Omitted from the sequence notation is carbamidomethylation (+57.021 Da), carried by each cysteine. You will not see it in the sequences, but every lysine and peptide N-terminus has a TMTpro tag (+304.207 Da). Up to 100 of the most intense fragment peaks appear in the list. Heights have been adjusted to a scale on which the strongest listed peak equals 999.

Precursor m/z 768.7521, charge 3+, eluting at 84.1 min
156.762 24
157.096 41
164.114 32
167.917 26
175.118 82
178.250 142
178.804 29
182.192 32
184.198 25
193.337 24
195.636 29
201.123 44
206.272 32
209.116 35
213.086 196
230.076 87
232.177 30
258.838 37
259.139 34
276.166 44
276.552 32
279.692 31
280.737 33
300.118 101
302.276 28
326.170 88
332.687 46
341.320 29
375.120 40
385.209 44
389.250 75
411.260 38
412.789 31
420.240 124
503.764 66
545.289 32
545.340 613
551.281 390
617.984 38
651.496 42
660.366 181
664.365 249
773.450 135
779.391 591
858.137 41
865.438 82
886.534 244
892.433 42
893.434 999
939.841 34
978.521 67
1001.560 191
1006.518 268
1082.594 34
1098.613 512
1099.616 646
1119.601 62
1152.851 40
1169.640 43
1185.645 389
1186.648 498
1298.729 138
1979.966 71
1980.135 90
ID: DMIDNLLSPDLIDGVLTR
Estimated confidence: confident
Mods: only the fixed ones; Mass error: -1.0 ppm; Bonds covered: 16 of 17; Protein match: Glia-derived nexin (SERPINE2, P07093); Species: Homo sapiens; Measured neutral mass: 2303.234 Da
Marked peaks:
- 157.10: int. GV
- 175.12: y1
- 201.12: int. LS
- 213.09: int. PD
- 230.08: int. DN
- 259.14: y2-NH3
- 276.17: y2
- 300.12: int. SPD
- 326.17: int. PDL
- 385.21: int. IDGV
- 389.25: y3
- 411.26: int. LLSP
- 420.24: b1
- 545.34: y5
- 551.28: b2
- 660.37: y6
- 664.37: b3
- 773.45: y7
- 779.39: b4
- 865.44: a5
- 886.53: y8
- 893.43: b5
- 978.52: a6
- 1001.56: y9
- 1006.52: b6
- 1098.61: y10
- 1099.62: y10 iso1
- 1119.60: b7
- 1185.65: y11
- 1186.65: y11 iso1
- 1298.73: y12

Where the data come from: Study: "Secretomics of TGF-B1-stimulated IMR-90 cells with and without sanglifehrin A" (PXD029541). The sample was obtained from Homo sapiens. The study asks whether the natural product sanglifehrin A, which targets the collagen chaperone cyclophilin B, reduces collagen secretion by activated myofibroblasts. The secreted proteins of TGF-beta1-stimulated IMR-90 lung fibroblasts, with and without sanglifehrin A, were profiled by TMT-labelled quantitative proteomics. Each run holds a fraction of one multiplexed pool. The sample: strain: IMR-90; material: lung fibroblast culture supernatant (secretome); method: TMT multiplexed, Orbitrap Fusion Lumos; extract: tryptic peptides. The proteins were cleaved with trypsin.